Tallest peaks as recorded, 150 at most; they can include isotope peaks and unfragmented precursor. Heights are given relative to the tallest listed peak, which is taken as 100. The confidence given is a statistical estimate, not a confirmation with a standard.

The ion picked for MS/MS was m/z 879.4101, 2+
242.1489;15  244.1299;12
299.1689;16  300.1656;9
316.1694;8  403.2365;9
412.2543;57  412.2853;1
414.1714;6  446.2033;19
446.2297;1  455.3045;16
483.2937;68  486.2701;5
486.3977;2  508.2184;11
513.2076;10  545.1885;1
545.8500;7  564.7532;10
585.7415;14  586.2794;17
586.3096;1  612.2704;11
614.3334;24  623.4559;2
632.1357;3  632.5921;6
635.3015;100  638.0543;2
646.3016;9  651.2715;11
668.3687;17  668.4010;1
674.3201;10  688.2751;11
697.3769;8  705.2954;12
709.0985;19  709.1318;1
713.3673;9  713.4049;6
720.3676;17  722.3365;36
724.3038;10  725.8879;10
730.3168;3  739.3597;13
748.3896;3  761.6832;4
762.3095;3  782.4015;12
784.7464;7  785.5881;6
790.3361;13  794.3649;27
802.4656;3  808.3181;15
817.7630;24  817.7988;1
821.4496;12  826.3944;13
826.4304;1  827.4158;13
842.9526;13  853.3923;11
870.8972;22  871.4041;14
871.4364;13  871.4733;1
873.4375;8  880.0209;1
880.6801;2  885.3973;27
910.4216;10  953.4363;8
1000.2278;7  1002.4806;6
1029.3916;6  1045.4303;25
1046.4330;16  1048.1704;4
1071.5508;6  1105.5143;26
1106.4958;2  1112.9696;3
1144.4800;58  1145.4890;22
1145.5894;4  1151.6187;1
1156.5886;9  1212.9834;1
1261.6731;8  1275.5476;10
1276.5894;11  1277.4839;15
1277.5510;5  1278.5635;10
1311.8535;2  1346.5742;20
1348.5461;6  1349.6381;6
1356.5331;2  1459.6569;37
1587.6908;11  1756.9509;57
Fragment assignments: int QL at 242.1489 | b2 at 299.1689 | int LAM at 316.1694 | b3 at 412.2543 | b4 at 483.2937 | b5 at 614.3334 | y5 at 635.3015 | b6 at 713.4049 | y6 at 722.3365 | y13 2+ at 794.3649 | precursor-NH3 2+ at 870.8972 | precursor-NH3 2+ isotope at 871.4041 | b7 at 873.4375 | y7 at 885.3973 | y8 at 1045.4303 | y8 isotope at 1046.4330 | b9-H2O at 1105.5143 | b9-NH3 at 1106.4958 | y9 at 1144.4800 | y9 isotope at 1145.4890 | y10 at 1275.5476 | y11 at 1346.5742 | y12 at 1459.6569 | y13 at 1587.6908
Plausible peptides: {"(cam)-IQLAMVC(cam)YSPDFEK": 0.90}
Modified residues: carbamidomethylation on the N-terminus and carbamidomethylation on C7; Chemical formula: C78H120N18O24S2; Theoretical neutral mass: 1756.8164 Da; Precursor error: -6.1 ppm; Share of listed intensity explained: 49%; Cleavages seen: 9 of 13; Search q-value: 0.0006; Organism: Mus musculus

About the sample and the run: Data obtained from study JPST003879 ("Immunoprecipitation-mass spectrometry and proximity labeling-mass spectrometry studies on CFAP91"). Sampled organism(s): Mus musculus. The sample: method: nanoLC-MS/MS, timsTOF Pro. Digestion enzyme: trypsin.